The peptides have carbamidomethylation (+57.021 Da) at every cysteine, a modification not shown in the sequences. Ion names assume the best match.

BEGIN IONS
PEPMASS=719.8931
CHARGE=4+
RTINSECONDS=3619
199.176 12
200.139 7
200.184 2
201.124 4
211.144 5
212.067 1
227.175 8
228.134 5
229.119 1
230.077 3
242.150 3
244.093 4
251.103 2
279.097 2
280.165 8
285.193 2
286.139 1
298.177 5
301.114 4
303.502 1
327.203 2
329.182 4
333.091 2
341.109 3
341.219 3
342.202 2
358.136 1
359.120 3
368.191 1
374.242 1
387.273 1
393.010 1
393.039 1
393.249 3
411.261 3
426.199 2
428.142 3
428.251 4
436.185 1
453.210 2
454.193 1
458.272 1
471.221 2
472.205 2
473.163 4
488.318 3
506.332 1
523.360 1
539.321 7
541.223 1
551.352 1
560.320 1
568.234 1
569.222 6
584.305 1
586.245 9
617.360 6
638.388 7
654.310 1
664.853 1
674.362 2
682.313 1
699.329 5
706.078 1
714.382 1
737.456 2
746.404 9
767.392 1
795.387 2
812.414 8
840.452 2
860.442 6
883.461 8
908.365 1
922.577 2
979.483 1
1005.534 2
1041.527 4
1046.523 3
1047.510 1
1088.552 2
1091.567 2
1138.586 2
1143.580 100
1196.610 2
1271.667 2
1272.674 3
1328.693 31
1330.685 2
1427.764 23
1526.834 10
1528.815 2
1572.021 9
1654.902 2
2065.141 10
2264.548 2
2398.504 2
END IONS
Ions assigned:
200.139	internal NL-28
201.124	internal LS
211.144	internal LP
227.175	b2
228.134	internal NL
229.119	internal LD
230.077	internal DGG
242.150	internal IQ
244.093	internal EN
280.165	internal PLS-18
285.193	internal VGK
286.139	internal LDG
298.177	internal PLS
301.114	internal GEN
327.203	internal QVV
329.182	internal SIQ
341.219	internal IQV
342.202	b3
358.136	internal GGEN
359.120	internal DGGE
387.273	y3
411.261	internal LPLS
428.251	internal SIQV
488.318	y4
539.321	internal PLSIQ
617.360	y5
638.388	internal PLSIQV
664.853	y11^2+
699.329	b7
714.382	y12^2+
746.404	y6
795.387	b8-17
812.414	b8
883.461	y7
1046.523	y8
1091.567	b11-18
1143.580	y9
1271.667	y10
1272.674	y10 iso1
1328.693	y11
1427.764	y12
1526.834	y13
1654.902	y14
2065.141	y18
Candidates:
1. LLDGGENLPLSIQVVGKPYHEETVLR (confidence 0.99)
PTMs: none
Chemical formula: C129H210N34O40
Error: -0.4 ppm
Explained intensity: 72%
Cleavages seen: 16 of 25
Residues whose order the peaks leave open: G4-N7, P9-I12, V24-R26

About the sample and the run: Sample: Schistosoma mansoni. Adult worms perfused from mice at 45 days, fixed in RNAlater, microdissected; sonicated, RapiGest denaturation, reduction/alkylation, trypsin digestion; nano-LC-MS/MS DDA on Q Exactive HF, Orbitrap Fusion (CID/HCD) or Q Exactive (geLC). Recorded for this sample: material: esophageal fragment; time: adult, 45 days after mouse infection. Proteins were proteolysed with trypsin.